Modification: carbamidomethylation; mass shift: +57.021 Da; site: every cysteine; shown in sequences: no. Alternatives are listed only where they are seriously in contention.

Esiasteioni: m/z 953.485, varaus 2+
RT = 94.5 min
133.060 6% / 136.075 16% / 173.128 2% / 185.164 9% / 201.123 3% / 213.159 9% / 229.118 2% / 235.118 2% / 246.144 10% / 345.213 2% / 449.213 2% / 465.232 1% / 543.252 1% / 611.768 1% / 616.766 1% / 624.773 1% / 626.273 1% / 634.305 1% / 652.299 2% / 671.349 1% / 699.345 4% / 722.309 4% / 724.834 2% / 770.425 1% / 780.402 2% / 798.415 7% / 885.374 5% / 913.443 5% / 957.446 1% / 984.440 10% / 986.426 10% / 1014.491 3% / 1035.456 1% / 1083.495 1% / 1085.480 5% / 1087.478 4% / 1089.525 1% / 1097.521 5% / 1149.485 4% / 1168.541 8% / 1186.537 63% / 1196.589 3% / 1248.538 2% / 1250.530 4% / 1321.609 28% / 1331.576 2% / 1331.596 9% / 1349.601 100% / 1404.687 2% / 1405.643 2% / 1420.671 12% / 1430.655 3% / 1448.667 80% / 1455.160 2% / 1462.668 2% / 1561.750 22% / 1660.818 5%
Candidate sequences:
  VTYTPHVDTGDYVIVIN (confidence 99%)
Mods: none
Monoisotopic mass: 1904.9520 Da
Explained intensity: 82%
Bond coverage: 12 of 16
Taxon: Staphylococcus aureus
Neutral mass: 1904.955 Da
Residues the ladder does not order: V1-T2, Y3-T4, P5-H6, G10-D11
Peaks accounted for:
133.060 6% (y1) / 136.075 16% (imm Y) / 173.128 2% (a2) / 185.164 9% (internal VI-CO) / 201.123 3% (b2) / 213.159 9% (internal VI) / 229.118 2% (y2-NH3) / 235.118 2% (internal PH) / 246.144 10% (y2) / 345.213 2% (y3) / 449.213 2% (internal PHVD) / 465.232 1% (b4) / 543.252 1% (unknown) / 611.768 1% (unknown) / 616.766 1% (unknown) / 624.773 1% (unknown) / 626.273 1% (unknown) / 634.305 1% (unknown) / 652.299 2% (unknown) / 671.349 1% (a6) / 699.345 4% (b6) / 722.309 4% (unknown) / 724.834 2% (b13²⁺) / 770.425 1% (unknown) / 780.402 2% (b7-H2O) / 798.415 7% (b7) / 885.374 5% (unknown) / 913.443 5% (b8) / 957.446 1% (unknown) / 984.440 10% (unknown) / 986.426 10% (unknown) / 1014.491 3% (b9) / 1035.456 1% (unknown) / 1083.495 1% (unknown) / 1085.480 5% (unknown) / 1087.478 4% (unknown) / 1089.525 1% (unknown) / 1097.521 5% (unknown) / 1149.485 4% (unknown) / 1168.541 8% (unknown) / 1186.537 63% (b11) / 1196.589 3% (unknown) / 1248.538 2% (unknown) / 1250.530 4% (unknown) / 1321.609 28% (a12) / 1331.576 2% (unknown) / 1331.596 9% (b12-H2O) / 1349.601 100% (b12) / 1404.687 2% (unknown) / 1405.643 2% (unknown) / 1420.671 12% (a13) / 1430.655 3% (b13-H2O) / 1448.667 80% (b13) / 1455.160 2% (unknown) / 1462.668 2% (unknown) / 1561.750 22% (b14) / 1660.818 5% (b15)

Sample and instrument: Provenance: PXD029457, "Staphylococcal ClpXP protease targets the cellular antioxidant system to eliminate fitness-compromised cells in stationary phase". The material is from Staphylococcus aureus. Protein cleavage by trypsin. What were the spectra measured on? Orbitrap Fusion Lumos.